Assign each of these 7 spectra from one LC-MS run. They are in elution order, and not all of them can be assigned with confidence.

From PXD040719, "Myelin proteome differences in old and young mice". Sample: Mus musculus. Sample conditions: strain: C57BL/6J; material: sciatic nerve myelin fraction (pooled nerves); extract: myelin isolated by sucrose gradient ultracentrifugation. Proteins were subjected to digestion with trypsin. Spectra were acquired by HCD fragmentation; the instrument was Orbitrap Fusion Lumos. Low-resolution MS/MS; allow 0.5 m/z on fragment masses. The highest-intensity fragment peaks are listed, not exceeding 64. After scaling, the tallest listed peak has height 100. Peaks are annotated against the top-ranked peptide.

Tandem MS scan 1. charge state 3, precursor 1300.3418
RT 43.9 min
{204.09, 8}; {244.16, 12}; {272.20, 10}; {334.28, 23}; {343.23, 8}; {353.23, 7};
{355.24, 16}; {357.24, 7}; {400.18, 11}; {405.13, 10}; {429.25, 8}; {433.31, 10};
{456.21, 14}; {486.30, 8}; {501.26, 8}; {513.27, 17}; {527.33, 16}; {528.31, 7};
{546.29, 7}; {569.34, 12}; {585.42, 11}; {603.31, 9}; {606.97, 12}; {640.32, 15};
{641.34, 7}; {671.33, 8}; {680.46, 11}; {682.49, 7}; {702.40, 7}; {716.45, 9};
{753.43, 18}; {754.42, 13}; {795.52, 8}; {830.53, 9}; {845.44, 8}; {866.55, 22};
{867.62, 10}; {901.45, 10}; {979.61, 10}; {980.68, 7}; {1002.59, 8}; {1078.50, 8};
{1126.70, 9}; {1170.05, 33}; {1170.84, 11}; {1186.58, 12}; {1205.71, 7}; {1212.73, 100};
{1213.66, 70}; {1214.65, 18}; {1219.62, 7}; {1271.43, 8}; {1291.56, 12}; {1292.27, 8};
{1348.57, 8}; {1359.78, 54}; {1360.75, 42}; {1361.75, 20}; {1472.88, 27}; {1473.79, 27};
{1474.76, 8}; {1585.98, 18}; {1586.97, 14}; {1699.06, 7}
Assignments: [(702.40, "y5"), (830.53, "y6"), (901.45, "y7"), (1002.59, "y8"), (1212.73, "y10"), (606.97, "y10^2+"), (1359.78, "y11"), (1472.88, "y12"), (1585.98, "y13"), (1699.06, "y14"), (1170.05, "y21^2+"), (1219.62, "y22^2+"), (1291.56, "y24^2+"), (334.28, "b3"), (433.31, "b4"), (546.29, "b5"), (716.45, "b7"), (845.44, "b8"), (585.42, "b6-H2O"), (1186.58, "b11-H2O"), (1213.66, "y10 M+1"), (1360.75, "y11 M+1"), (1473.79, "y12 M+1"), (1586.97, "y13 M+1")]
Rank 1: FADVLGLEEETLGSVPSPACALLLLFPLTAQHENFR isolated at M+1
Confidence: confident
Formula: C178H277N43O53S; Calculated mass: 3897.0023 Da; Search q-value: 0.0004; Order taken from the database: F1-D3, G6-L7, E9-L12, G13-S14, P16-L22, P27-L28, H32-R36

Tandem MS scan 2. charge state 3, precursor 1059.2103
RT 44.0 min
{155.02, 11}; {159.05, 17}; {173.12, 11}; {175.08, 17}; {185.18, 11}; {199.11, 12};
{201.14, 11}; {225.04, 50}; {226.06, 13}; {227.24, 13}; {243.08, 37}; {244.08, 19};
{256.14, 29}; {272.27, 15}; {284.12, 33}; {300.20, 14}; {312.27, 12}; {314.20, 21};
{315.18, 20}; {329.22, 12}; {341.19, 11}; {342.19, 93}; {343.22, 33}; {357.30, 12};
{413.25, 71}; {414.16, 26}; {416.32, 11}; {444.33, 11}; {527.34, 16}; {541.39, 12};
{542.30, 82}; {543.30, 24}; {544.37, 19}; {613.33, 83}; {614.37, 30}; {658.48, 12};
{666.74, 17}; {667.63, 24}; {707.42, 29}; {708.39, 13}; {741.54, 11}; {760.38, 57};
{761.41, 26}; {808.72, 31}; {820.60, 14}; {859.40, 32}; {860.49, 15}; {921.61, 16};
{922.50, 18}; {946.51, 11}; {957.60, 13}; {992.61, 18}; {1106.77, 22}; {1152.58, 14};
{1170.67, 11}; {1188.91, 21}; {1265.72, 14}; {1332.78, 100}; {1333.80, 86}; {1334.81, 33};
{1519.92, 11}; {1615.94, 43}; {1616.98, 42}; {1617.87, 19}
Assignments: [(175.08, "y1"), (416.32, "y3"), (544.37, "y4"), (707.42, "y5"), (820.60, "y6"), (921.61, "y7"), (992.61, "y8"), (1332.78, "y11"), (1615.94, "y13"), (808.72, "y13^2+"), (922.50, "b17^2+"), (527.34, "y4-NH3"), (1170.67, "b11-H2O"), (1106.77, "y9 or y19-NH3^2+"), (159.05, "imm. W"), (708.39, "y5 M+1"), (1333.80, "y11 M+1"), (1616.98, "y13 M+1")]
Rank 1: [+43.0058]-SLVAEAFVSQIAATEPWPENATLYQQLR
Confidence: probable
Formula: C143H219N37O45; Calculated mass: 3174.5986 Da; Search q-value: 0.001; Order taken from the database: S1-E15, P16-W17, P18-N20, Q26-L27

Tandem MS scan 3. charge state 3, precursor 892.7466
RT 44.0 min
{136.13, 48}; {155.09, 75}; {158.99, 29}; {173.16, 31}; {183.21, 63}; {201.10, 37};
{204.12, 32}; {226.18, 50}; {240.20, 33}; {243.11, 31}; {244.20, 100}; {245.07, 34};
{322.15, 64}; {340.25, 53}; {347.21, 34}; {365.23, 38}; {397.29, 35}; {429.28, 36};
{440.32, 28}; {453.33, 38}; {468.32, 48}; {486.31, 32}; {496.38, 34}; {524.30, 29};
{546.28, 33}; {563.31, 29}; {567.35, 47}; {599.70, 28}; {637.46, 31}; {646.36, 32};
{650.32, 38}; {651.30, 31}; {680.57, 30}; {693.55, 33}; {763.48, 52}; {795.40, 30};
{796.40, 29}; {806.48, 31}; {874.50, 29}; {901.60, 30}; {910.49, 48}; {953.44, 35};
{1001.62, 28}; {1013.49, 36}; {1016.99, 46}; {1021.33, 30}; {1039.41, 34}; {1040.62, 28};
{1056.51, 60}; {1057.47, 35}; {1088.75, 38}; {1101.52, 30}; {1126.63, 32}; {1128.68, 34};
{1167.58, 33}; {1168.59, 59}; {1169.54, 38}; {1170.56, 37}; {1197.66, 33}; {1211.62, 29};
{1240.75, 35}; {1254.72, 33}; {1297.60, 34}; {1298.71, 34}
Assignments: [(244.20, "y2"), (347.21, "y3"), (563.31, "y5"), (650.32, "y6"), (763.48, "y7"), (910.49, "y8"), (1167.58, "y10"), (365.23, "b3"), (183.21, "b3^2+"), (496.38, "b4"), (567.35, "b5"), (795.40, "b7"), (1001.62, "b9"), (226.18, "y2-H2O")]
Rank 1: [+43.0058]-AIHMALDCCGIAGPLEQFISDTCPK
Confidence: likely

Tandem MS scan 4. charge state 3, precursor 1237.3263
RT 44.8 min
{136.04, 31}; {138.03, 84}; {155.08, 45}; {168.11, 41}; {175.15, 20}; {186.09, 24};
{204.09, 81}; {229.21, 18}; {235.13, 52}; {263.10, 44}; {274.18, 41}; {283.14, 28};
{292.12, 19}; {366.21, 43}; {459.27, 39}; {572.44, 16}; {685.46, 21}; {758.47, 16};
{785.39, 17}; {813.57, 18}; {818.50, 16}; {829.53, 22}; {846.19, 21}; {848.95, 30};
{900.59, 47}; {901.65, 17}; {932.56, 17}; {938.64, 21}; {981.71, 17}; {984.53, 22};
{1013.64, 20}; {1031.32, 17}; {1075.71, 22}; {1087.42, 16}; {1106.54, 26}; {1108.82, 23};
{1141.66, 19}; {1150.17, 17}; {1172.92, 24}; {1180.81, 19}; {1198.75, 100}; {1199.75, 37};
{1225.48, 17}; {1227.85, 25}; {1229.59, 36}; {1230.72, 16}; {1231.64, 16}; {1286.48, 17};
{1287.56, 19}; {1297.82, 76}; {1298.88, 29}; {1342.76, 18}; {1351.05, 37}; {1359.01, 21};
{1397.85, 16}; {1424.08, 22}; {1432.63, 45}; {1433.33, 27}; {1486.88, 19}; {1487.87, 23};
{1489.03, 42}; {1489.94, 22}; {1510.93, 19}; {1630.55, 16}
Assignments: [(175.15, "y1"), (459.27, "y4"), (572.44, "y5"), (685.46, "y6"), (813.57, "y7"), (900.59, "y8"), (1013.64, "y9"), (1141.66, "y10"), (1198.75, "y11"), (1297.82, "y12"), (1510.93, "y14"), (938.64, "y17^2+"), (1108.82, "y20^2+"), (1172.92, "y21^2+"), (1229.59, "y22^2+"), (1351.05, "y24^2+"), (1432.63, "y25^2+"), (1489.03, "y26^2+"), (263.10, "b2"), (1180.81, "y11-H2O"), (829.53, "b8-NH3"), (235.13, "a2"), (366.21, "a3"), (818.50, "a8"), (136.04, "imm. Y"), (901.65, "y8 M+1"), (1199.75, "y11 M+1"), (1298.88, "y12 M+1")]
Rank 1: VYMGPGQLYQDLQNLLHDLNVVGQISQLIGNLR isolated at M+1
Confidence: probable
Formula: C165H266N46O49S; Calculated mass: 3707.9458 Da; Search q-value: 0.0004; Order taken from the database: V1-Y2, M3-Q7, Q10-D11, N14-L16, H17-L19, N20-V21, G30-L32

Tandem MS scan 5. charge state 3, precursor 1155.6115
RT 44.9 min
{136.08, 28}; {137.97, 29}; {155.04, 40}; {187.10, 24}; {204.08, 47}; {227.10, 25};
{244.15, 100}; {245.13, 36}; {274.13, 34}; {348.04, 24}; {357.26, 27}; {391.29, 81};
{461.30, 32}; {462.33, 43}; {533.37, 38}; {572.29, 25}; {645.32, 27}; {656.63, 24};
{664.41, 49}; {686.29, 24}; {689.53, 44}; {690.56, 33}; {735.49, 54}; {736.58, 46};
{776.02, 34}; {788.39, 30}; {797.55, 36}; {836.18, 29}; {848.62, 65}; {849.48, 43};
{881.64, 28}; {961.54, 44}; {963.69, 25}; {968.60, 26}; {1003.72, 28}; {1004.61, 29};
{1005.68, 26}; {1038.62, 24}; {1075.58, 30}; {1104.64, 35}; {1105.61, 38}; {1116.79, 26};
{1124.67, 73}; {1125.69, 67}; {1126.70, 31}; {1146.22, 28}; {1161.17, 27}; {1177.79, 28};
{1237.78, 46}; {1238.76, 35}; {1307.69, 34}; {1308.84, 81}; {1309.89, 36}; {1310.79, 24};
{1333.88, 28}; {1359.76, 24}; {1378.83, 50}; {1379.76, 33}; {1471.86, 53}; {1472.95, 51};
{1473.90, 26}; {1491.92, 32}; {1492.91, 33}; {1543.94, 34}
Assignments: [(244.15, "y2"), (391.29, "y3"), (462.33, "y4"), (533.37, "y5"), (664.41, "y6"), (735.49, "y7"), (848.62, "y8"), (961.54, "y9"), (1124.67, "y10"), (1237.78, "y11"), (1308.84, "y12"), (1471.86, "y13"), (572.29, "b7"), (1004.61, "b10"), (1075.58, "b11"), (1307.69, "b13"), (1378.83, "b14"), (1491.92, "b15"), (227.10, "y2-NH3"), (1104.64, "b23-H2O^2+"), (1161.17, "b24-H2O^2+"), (136.08, "imm. Y"), (849.48, "y8 M+1"), (1238.76, "y11 M+1"), (1309.89, "y12 M+1"), (1379.76, "b14 M+1"), (1472.95, "y13 M+1")]
Rank 1: GGASDALLYRATMALTLGGTAYAIYLLAMAAFPK isolated at M+2
Confidence: confident
Formula: C159H252N38O44S2; Calculated mass: 3461.8091 Da; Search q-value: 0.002; Order taken from the database: G1-L7, L8-R10, T12-M13, T16-A21, P33-K34

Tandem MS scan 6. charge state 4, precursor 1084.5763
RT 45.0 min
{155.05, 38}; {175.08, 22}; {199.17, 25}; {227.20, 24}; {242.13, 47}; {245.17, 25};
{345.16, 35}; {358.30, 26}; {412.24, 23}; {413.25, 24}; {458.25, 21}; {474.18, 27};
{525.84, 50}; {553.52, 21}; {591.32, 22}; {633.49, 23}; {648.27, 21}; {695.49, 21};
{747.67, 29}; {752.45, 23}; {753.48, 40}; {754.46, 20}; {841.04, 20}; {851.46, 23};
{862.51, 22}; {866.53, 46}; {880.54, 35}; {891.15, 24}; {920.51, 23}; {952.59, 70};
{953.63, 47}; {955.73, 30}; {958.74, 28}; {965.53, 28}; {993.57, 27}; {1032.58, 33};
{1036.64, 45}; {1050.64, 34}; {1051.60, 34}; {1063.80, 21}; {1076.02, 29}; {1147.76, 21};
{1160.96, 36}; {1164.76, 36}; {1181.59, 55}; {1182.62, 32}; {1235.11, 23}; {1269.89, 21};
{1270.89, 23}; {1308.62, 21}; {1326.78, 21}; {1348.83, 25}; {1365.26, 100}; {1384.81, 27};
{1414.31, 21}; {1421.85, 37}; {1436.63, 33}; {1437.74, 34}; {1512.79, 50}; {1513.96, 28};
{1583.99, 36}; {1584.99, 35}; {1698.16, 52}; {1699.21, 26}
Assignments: [(175.08, "y1"), (345.16, "y3"), (458.25, "y4"), (952.59, "y8"), (1269.89, "y11"), (1384.81, "y12"), (1698.16, "y15"), (955.73, "y17^2+"), (1160.96, "y20^2+"), (1235.11, "y21^2+"), (1308.62, "y22^2+"), (1365.26, "y24^2+"), (1421.85, "y25^2+"), (227.20, "b2"), (695.49, "b6"), (752.45, "b7"), (880.54, "b8"), (993.57, "b9"), (1050.64, "b10"), (1181.59, "b11"), (747.67, "b14^2+"), (553.52, "y5-H2O"), (862.51, "b8-H2O"), (1032.58, "b10-H2O"), (199.17, "a2"), (965.53, "a9"), (953.63, "y8 M+1"), (1182.62, "b11 M+1"), (1699.21, "y15 M+1")]
Rank 1: LISM[+15.9949]AYGQIGMIQALGGFFTYFVILAEN[+0.9840]GFLPFHLLGIR
Confidence: likely

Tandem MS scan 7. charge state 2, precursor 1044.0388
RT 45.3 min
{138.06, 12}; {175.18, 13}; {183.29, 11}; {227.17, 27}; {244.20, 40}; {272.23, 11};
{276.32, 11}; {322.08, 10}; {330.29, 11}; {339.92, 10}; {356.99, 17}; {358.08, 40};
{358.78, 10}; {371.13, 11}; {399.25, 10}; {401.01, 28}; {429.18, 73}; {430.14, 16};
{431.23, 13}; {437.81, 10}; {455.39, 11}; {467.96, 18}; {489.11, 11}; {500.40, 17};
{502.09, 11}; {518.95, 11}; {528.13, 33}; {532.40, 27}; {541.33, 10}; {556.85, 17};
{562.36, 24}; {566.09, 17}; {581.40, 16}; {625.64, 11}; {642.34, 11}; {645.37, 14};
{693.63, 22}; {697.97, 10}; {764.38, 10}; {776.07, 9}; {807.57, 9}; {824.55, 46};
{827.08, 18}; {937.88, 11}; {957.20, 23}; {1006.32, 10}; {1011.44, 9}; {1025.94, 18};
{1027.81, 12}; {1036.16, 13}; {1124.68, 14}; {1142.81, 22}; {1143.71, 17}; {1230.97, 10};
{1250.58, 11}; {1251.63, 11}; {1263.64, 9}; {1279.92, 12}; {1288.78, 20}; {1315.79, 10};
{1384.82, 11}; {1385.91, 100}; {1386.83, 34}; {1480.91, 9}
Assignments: [(824.55, "y7"), (1288.78, "y11"), (1385.91, "y12"), (693.63, "y12^2+"), (957.20, "y17^2+"), (175.18, "b1"), (272.23, "b2"), (401.01, "b3"), (532.40, "b4"), (1263.64, "b11"), (227.17, "y2-NH3"), (581.40, "y5-NH3"), (807.57, "y7-NH3"), (244.20, "y2 or a2"), (1386.83, "y12 M+1")]
Rank 1: [+43.0058]-MPEMAVPDVHLPELQLPK
Confidence: probable
Formula: C93H151N23O27S2; Calculated mass: 2086.0591 Da; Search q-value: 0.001; Order taken from the database: A5-V6, D8-L11, P12-K18